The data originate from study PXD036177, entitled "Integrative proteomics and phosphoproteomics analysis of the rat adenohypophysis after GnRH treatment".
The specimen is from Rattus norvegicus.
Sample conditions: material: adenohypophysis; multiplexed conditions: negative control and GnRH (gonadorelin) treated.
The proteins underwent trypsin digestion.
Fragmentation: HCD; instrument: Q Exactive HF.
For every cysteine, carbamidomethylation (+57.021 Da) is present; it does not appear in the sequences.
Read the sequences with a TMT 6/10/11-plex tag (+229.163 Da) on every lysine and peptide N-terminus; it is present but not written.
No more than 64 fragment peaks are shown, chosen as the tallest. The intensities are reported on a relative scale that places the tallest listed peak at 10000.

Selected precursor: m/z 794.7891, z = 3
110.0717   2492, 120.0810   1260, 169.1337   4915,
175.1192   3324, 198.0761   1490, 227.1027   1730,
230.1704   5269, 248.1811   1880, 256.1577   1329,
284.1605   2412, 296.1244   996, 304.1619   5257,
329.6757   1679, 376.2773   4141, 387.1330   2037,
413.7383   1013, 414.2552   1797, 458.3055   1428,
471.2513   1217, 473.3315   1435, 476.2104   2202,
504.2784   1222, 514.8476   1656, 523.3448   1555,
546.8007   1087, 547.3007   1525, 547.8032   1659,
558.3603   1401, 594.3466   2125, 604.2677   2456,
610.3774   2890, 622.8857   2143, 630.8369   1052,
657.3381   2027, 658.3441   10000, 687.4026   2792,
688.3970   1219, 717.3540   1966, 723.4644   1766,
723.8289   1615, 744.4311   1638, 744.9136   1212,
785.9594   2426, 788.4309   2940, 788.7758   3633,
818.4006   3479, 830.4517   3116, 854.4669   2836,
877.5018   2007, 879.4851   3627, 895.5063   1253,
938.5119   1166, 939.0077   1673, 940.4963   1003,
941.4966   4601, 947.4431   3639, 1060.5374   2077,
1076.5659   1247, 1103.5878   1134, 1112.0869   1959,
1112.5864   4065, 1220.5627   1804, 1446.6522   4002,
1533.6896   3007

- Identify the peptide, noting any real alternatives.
  KISQLSEENGDLSFK
Estimated confidence: 99%

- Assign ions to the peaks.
  imm(F) 120.08; intact tag 230.17; y1 376.28; b4++ 458.31; b5++ 514.85; y2 523.34; b6++ 558.36; y3 610.38; b7++ 622.89; b8++ 687.40; y4 723.46; b9++ 744.43; parent-H2O+++ 788.78; b11++ 830.45; y6-H2O 877.50; y6 895.51

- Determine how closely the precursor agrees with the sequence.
  The expected m/z is 794.7876, making the error +1.8 ppm.

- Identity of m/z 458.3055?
  The ion observed at m/z 458.3055 is b4++. It represents the first 4 residues (KISQ), charge 2+.

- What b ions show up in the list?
  b4, b5, b6, b7, b8, b9 and b11.